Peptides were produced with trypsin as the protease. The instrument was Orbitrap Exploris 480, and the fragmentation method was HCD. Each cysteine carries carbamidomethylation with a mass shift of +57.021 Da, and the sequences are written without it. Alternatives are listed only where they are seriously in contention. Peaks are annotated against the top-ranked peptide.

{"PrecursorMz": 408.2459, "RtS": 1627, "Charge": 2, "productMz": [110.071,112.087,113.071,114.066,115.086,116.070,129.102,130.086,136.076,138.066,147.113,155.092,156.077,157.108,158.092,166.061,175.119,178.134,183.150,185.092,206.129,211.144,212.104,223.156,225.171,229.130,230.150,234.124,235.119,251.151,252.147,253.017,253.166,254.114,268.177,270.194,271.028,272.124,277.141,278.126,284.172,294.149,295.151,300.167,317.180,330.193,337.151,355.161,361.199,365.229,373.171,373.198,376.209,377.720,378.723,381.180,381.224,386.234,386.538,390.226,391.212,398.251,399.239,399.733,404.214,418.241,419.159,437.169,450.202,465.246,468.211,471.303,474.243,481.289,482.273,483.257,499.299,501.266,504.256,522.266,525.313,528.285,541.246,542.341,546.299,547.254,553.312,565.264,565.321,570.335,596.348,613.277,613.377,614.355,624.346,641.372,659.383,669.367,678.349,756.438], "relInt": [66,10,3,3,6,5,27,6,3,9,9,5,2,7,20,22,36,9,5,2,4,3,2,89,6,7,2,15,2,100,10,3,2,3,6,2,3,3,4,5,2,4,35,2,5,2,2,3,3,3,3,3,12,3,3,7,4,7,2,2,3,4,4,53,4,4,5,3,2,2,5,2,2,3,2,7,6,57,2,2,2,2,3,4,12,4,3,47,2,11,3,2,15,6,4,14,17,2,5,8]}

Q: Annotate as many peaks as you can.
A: 399.733: parent-NH3++, 175.119: y(1), 158.092: y(1)-NH3, 659.383: y(6), 613.377: a(6), 641.372: b(6), 546.299: y(5), 570.335: b(5), 112.087: imm(R-NH3), 157.108: y(1)-H2O, 229.130: y(2)-NH3, 499.299: b(4), 399.239: parent-H2O++, 624.346: b(6)-NH3, 542.341: a(5), 418.241: y(4), 398.251: b(3), 381.224: b(3)-NH3, 553.312: b(5)-NH3, 481.289: b(4)-H2O, 253.166: b(2)-NH3, 270.194: b(2), 482.273: b(4)-NH3, 330.193: y(6)++, 528.285: y(5)-H2O, 300.167: y(3)-NH3, 471.303: a(4)

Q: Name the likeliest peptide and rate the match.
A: RLQTAAR
Confidence: 0.99

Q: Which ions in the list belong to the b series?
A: b2, b3, b4, b5 and b6.

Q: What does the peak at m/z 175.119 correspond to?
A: mz=175.119; ion=y(1); description=the last residue (R), charge 1+

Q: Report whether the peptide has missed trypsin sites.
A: 1 missed, following R1.